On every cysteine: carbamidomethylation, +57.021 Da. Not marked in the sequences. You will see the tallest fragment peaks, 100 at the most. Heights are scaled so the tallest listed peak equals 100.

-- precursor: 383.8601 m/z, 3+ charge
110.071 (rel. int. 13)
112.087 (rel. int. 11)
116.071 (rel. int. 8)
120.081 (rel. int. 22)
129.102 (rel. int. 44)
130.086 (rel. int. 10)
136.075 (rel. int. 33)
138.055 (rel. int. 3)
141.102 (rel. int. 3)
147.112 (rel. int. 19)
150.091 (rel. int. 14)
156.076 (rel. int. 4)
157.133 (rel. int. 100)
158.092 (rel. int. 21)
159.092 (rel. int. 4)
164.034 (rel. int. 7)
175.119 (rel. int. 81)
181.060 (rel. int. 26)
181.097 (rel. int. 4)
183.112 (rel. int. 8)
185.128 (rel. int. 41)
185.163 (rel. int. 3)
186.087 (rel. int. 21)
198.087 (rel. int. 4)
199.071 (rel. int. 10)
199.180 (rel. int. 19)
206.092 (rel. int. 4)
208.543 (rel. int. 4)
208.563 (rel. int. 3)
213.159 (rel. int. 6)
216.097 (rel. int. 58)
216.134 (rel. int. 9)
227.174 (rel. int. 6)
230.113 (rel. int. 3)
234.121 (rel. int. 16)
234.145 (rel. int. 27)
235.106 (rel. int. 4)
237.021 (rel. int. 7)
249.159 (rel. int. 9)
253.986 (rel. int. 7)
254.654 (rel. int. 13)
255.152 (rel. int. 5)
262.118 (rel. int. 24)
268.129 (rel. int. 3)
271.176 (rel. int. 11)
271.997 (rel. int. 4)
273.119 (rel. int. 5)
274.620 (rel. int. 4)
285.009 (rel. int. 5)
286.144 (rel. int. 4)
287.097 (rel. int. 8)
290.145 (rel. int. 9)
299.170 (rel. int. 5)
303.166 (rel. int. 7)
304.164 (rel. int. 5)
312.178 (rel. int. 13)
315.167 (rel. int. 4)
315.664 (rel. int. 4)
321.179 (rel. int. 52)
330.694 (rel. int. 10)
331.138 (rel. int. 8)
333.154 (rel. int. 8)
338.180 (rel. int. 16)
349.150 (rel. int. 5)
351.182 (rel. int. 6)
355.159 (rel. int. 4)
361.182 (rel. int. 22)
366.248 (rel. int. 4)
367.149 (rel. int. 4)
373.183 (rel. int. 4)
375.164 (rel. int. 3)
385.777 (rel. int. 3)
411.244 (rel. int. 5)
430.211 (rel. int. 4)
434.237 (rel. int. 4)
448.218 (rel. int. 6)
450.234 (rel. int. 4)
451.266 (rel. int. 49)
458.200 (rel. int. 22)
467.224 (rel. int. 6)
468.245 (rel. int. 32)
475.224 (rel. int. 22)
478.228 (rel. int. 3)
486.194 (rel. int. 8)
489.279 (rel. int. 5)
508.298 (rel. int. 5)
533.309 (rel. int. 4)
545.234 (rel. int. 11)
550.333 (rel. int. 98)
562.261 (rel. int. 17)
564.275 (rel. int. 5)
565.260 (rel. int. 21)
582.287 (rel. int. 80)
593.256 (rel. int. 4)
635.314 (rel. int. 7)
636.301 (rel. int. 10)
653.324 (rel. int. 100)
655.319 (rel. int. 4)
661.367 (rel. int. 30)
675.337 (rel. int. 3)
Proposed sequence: KFN[Deamidated]GNLNADR - fairly high
PTMs: deamidation on N3 | Formula: C48H76N16O17 | Calculated monoisotopic mass: 1148.5574 Da | Precursor error: +0.9 ppm | Cleavages seen: 6 of 9 | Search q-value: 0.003 | Residues the ladder does not order: K1-G4
Marked peaks: 175.119 [y1], 216.097 [b4-NH3^2+], 475.224 [y4], 120.081 [Imm-F], 458.200 [y4-NH3], 361.182 [y3], 158.092 [y1-NH3], 562.261 [b5], 112.087 [Imm-R-NH3], 545.234 [b5-NH3], 290.145 [y2], 287.097 [int. N[Deamidated]GN], 448.218 [b4], 273.119 [y2-NH3], 299.170 [int. LNA], 286.144 [y5-NH3^2+], 181.097 [y3^2+], 373.183 [b3-H2O], 430.211 [b4-H2O], 675.337 [b6]

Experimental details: The peptides result from digestion with trypsin. The instrument was Q Exactive, and the fragmentation method was HCD.